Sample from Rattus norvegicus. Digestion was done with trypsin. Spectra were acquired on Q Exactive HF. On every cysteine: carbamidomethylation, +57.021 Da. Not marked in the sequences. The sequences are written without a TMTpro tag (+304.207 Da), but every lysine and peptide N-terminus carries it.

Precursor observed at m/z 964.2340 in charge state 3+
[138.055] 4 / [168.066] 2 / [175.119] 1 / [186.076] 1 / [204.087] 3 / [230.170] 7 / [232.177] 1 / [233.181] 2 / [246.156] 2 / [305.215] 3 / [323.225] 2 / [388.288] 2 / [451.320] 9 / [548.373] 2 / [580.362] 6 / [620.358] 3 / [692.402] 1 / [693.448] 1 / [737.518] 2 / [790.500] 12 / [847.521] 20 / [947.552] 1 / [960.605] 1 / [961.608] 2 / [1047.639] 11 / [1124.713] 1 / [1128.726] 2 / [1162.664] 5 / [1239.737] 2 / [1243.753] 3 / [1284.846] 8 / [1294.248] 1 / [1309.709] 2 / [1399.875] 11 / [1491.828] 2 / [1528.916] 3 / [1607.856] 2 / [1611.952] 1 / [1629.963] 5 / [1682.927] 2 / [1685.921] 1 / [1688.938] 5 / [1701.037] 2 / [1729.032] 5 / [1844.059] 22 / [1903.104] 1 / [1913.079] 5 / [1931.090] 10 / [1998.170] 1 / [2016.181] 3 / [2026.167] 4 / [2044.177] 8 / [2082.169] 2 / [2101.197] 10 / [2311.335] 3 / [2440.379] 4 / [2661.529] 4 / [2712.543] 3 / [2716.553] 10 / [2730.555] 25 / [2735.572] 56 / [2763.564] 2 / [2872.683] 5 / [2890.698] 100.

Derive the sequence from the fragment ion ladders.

The precursor m/z of 964.2340 at charge 3+ translates to a neutral mass of 2889.680 Da.

y ions in order from the C-terminus, measured from water plus a proton (19.018):
y1 451.320: +432.302 = K(+304.21)
y2 580.362: +129.042 = E
y3 693.448: +113.086 = L/I
y4 790.500: +97.052 = P
y5 847.521: +57.021 = G
y6 960.605: +113.084 = L/I
y7 1047.639: +87.034 = S
y8 1162.664: +115.025 = D
y(n) 1491.828: +329.164 = a gap that this step does not resolve
Mass difference, last y ion to MH+: 1398.86 = a gap that this step does not resolve

From the N-terminus, the b series, with one proton (1.007) as its origin:
b1 737.518: +736.511 = K(+304.21) with the terminal +304.21
b3 1284.846: +547.328 = a gap that may be D + K(+304.21) (this step gives no order)
b4 1399.875: +115.029 = D
b5 1528.916: +129.041 = E
b6 1629.963: +101.047 = T
b7 1729.032: +99.069 = V
b8 1844.059: +115.027 = D
b9 1931.090: +87.031 = S
b10 2044.177: +113.087 = L/I
b11 2101.197: +57.020 = G
b13 2311.335: +210.138 = a gap that may be L/I + P (this step gives no order)
b14 2440.379: +129.044 = E
Subtracting water and the last b ion from MH+: 432.30 = K(+304.21)

Sequence with mass gaps: K[547.328]DETVDSLGPLEK. Each L may be isoleucine.

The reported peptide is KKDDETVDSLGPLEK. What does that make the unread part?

547.328 = K[TMTpro]D (calculated 547.329)
Peptide mass: 2889.681 Da (calculated).

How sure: 99%
Interpreted peaks: 2890.698 [precursor], 1844.059 [b8], 847.521 [y5], 790.500 [y4], 1047.639 [y7], 1399.875 [b4], 1931.090 [b9], 2101.197 [b11], 451.320 [y1], 2044.177 [b10], 1284.846 [b3], 580.362 [y2], 1629.963 [b6], 1913.079 [b9-H2O], 1729.032 [b7], 1162.664 [y8], 2440.379 [b14], 2026.167 [b10-H2O], 305.215 [tag ion], 2016.181 [a10], 1528.916 [b5], 2311.335 [b13], 1491.828 [y11], 737.518 [b1], 1701.037 [a7], 693.448 [y3], 1611.952 [b6-H2O], 1903.104 [a9], 960.605 [y6]